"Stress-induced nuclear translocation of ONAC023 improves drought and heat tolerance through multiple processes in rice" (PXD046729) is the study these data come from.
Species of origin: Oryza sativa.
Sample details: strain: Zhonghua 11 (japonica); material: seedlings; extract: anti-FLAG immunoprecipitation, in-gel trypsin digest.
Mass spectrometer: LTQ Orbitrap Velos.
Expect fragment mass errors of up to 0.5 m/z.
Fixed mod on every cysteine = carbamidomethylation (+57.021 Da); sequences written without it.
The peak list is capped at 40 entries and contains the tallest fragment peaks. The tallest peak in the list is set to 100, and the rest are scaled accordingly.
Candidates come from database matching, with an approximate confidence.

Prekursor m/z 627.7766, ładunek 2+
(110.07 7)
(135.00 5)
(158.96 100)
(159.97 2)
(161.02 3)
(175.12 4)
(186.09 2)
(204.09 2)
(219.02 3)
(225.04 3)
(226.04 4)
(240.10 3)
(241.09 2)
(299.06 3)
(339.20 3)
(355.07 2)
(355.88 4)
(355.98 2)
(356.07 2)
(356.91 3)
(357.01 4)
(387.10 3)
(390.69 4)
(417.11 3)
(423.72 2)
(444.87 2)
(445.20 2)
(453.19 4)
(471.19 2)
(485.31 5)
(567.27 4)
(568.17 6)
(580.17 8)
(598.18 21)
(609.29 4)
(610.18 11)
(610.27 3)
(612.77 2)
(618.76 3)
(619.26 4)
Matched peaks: -
Putative IDs: no peptide assigned
Neutral mass: 1253.539 Da